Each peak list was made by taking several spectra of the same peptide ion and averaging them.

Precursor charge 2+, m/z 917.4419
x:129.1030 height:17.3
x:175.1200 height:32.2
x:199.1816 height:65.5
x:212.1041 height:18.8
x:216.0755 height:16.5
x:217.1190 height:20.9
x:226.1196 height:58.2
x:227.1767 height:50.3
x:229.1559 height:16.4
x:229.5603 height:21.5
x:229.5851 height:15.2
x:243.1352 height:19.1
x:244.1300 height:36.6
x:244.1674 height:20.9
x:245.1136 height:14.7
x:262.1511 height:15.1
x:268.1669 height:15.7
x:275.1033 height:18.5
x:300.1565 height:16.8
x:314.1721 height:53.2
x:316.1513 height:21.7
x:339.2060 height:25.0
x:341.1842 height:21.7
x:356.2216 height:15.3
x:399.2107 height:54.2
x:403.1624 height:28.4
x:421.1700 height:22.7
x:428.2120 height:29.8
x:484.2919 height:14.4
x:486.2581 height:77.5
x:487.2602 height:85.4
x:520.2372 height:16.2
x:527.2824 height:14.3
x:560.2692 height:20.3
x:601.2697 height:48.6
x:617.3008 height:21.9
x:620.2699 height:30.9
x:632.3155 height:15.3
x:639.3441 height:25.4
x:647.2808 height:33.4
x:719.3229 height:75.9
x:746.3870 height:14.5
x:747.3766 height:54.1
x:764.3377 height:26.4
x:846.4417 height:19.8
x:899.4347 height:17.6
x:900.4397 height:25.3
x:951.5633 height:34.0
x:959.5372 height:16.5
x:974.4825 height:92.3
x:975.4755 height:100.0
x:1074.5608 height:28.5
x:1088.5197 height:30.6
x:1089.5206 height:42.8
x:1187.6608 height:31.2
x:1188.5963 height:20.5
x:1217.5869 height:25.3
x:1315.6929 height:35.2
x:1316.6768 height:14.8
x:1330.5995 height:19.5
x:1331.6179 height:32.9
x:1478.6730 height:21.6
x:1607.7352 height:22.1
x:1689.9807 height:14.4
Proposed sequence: IIEFNQN[+0.9840]PLYSDHSR
Reliability: 0.85
Could also be: IIEFN[+0.9840]QNPLYSDHSR (0.10)
Modifications: deamidation on N7
Calculated monoisotopic mass: 1832.8693 Da
Share of listed intensity explained: 33%
Protein's organism: Escherichia coli
Order taken from the database: P8-L9, S11-D12
Assigned peaks, assuming the first: {"175.1200": "y1", "199.1816": "a2", "227.1767": "b2", "262.1511": "y2", "356.2216": "b3", "399.2107": "y3", "601.2697": "y5", "764.3377": "y6", "974.4825": "y8", "975.4755": "y8 13C", "1089.5206": "y9", "1217.5869": "y10", "1331.6179": "y11", "1478.6730": "y12", "1607.7352": "y13"}

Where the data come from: Biological source: Escherichia coli. The method of fragmentation was HCD.